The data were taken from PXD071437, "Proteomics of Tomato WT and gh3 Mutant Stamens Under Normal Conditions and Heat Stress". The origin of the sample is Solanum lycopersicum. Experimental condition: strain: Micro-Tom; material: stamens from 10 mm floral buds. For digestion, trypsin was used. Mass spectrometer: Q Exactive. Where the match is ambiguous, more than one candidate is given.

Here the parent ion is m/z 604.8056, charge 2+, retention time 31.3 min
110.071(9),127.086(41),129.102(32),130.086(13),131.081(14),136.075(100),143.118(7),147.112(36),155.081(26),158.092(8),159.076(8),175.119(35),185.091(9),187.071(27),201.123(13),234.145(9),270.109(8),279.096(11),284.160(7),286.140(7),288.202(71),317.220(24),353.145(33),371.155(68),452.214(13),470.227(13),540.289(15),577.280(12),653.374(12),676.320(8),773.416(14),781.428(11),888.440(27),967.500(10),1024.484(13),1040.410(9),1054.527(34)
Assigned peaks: 175.12 y1 +R, 288.20 y2 +L, 540.29 y4 +HD, 653.37 y5 +I, 781.43 y6 +Q, 967.50 y8 +GE, 1054.53 y9 +S, 155.08 b2 +GP, 158.09 y1-NH3, 127.09 a2, 371.16 int PSGE, 110.07 H immonium
Plausible peptides:
1. GPSGEQIHDLR 0.99
Modified residues: none
Monoisotopic mass: 1207.5945 Da
Share of listed intensity explained: 42%
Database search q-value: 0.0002
Protein: GOLD domain-containing protein (LOC104644860, A0A3Q7J5K3)
Position in protein: 76-86
Protein's organism: Solanum lycopersicum
Order not shown by the fragments: G1-P2, G4-E5, H8-D9